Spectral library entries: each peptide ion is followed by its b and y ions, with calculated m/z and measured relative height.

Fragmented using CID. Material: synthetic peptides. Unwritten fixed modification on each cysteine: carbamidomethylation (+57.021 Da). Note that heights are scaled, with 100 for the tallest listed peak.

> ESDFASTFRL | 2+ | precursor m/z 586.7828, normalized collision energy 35
217.082 3 b2
288.203 16 y2
332.109 5 b3
421.232 4 y7(2+)
435.271 28 y3
479.177 13 b4
521.235 65 b9(2+)
522.261 7 y9(2+)
536.319 53 y4
550.214 25 b5
623.351 100 y5
637.246 5 b6
694.388 53 y6
738.294 5 b7
841.457 9 y7
885.362 2 b8
956.484 8 y8
1041.464 4 b9
1043.516 2 y9

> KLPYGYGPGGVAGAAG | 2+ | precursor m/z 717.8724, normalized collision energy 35
242.186 5 b2
275.135 1 y4
346.172 4 y5
438.734 4 b8(2+)
495.756 14 b10(2+)
502.302 8 b4
545.290 2 b11(2+)
559.324 4 b5
580.809 6 b12(2+)
609.319 4 b13(2+)
644.838 60 b14(2+)
656.336 7 y9
680.356 100 b15(2+)
722.387 2 b6
779.409 8 b7
876.461 4 b8
933.483 15 b9
990.504 2 b10
1089.573 17 b11
1160.610 25 b12
1193.559 27 y14
1217.631 4 b13
1288.668 2 b14

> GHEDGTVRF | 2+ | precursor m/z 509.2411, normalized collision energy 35
195.088 60 b2
322.187 7 y2
324.130 26 b3
421.256 5 y3
426.702 48 b8(2+)
439.157 17 b4
480.730 12 y8(2+)
496.179 2 b5
522.303 5 y4
579.325 33 y5
597.226 2 b6
694.352 52 y6
696.295 5 b7
823.394 100 y7

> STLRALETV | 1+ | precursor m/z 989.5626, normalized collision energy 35
458.272 17 b4
529.309 7 b5
642.393 11 b6
688.399 5 y6
771.436 100 b7
801.483 8 y7
872.484 23 b8
902.531 2 y8

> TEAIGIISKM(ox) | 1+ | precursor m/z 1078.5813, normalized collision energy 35
302.135 3 b3
381.180 35 y3
415.219 7 b4
472.240 25 b5
494.264 49 y4
585.324 100 b6
607.348 9 y5
664.370 57 y6
698.408 65 b7
777.454 31 y7
785.440 35 b8
848.491 68 y8
913.535 56 b9
977.534 2 y9

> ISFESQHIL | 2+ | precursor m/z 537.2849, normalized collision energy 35
201.123 31 b2
245.186 7 y2
348.192 4 b3
363.693 7 y6(2+)
382.245 20 y3
415.196 20 b7(2+)
437.227 76 y7(2+)
471.738 58 b8(2+)
477.234 25 b4
480.743 22 y8(2+)
510.303 20 y4
564.266 4 b5
597.336 58 y5
692.325 9 b6
726.378 38 y6
829.384 22 b7
873.446 100 y7
942.468 15 b8
960.479 29 y8

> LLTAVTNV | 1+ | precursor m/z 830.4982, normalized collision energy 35
328.223 5 b3
333.177 9 y3
399.260 14 b4
432.245 16 y4
498.329 100 b5
503.282 17 y5
599.376 63 b6
604.330 34 y6
713.419 89 b7
717.414 3 y7

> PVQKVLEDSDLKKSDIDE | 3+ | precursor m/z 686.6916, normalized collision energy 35
227.145 6 b4(2+)
263.087 19 y2
325.187 15 b3
376.171 6 y3
397.742 2 b7(2+)
417.714 6 y7(2+)
453.282 13 b4
455.256 2 b8(2+)
474.256 62 y8(2+)
491.198 4 y4
498.772 13 b9(2+)
531.769 6 y9(2+)
552.350 19 b5
556.285 17 b10(2+)
575.285 100 y10(2+)
578.230 11 y5
612.827 21 b11(2+)
632.799 45 y11(2+)
665.434 49 b6
697.320 9 y12(2+)
706.325 32 y6
740.922 6 b13(2+)
753.862 21 y13(2+)
784.438 21 b14(2+)
794.477 38 b7
803.396 45 y14(2+)
834.420 53 y7
841.952 43 b15(2+)
867.444 53 y15(2+)
898.494 89 b16(2+)
909.504 77 b8
931.473 9 y16(2+)
947.504 30 y8
956.007 74 b17(2+)
981.007 2 y17(2+)
996.536 4 b9
1062.531 4 y9
1111.563 45 b10
1149.563 9 y10
1224.647 15 b11
1352.742 2 b12
1393.633 4 y12